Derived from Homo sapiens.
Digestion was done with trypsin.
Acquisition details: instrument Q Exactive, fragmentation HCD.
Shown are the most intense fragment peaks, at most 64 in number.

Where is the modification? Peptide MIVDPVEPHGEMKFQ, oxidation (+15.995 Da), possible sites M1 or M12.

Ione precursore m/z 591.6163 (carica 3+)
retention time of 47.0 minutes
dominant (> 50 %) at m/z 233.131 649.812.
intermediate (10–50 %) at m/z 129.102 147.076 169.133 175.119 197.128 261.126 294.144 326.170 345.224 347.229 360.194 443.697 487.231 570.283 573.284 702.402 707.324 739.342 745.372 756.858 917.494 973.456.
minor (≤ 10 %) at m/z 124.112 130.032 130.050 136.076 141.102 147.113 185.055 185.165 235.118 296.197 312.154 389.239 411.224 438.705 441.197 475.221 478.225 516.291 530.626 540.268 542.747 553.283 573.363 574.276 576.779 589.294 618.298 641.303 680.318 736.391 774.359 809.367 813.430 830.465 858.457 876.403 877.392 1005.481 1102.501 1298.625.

Compatible with b2+ at 261.126, y11++ at 649.812 and y8+ at 973.456: M1. Not compatible: M12. M1 bears the modification, and the peptide is M(+15.99)IVDPVEPHGEMKFQ.

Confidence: 99%
Peaks accounted for:
- y1+, 147.076
- y2+, 294.144
- y4+, 553.283
- y6+, 739.342
- y7+, 876.403
- y7++, 438.705
- y8+, 973.456
- y8++, 487.231
- y9+, 1102.501
- y11+, 1298.625
- y11++, 649.812
- y12++, 707.324
- y13++, 756.858
- b2+, 261.126
- b3+, 360.194
- b4+, 475.221
- y1-NH3+, 130.050
- y8-H2O++, 478.225
- y9-H2O++, 542.747
- y11-NH3++, 641.303
- b2-CH4SO+, 197.128
- b3-CH4SO+, 296.197
- b4-CH4SO+, 411.224
- b7-CH4SO+, 736.391
- a2+, 233.131
- prec-CH4SO+++, 570.283
- internal PH, 235.118
- internal VDP, 312.154
- internal PVE, 326.170
- internal DPVE, 441.197
- internal PHGEMK, 680.318